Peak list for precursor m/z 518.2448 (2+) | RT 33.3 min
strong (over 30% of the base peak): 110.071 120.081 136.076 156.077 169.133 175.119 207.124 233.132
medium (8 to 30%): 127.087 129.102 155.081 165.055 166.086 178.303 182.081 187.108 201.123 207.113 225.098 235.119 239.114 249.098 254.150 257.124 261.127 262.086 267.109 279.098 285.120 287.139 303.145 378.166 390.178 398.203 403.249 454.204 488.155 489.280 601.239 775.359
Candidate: M[+15.9949]LYDVLEH
Estimated confidence: 0.98
Formula: C46H70N10O15S
Calculated monoisotopic mass: 1034.4743 Da
Share of listed intensity explained: 40%
Bond coverage: 4 of 7
Measured neutral mass: 1034.475 Da
Stretches of unproven order: M1-L2, Y3-V5
Peak assignments:
ion	m/z
y1	156.08
y2	285.12
y3	398.20
y6	775.36
b2	261.13
y2-H2O	267.11
a2	233.13
int(YDV)	378.17
imm(H)	110.07
imm(Y)	136.08

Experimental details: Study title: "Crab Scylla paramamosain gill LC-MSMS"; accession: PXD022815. Sampled organism(s): Scylla paramamosain. Protein digestion was performed with trypsin. Fragment spectra were generated by HCD and measured on Orbitrap Fusion Lumos.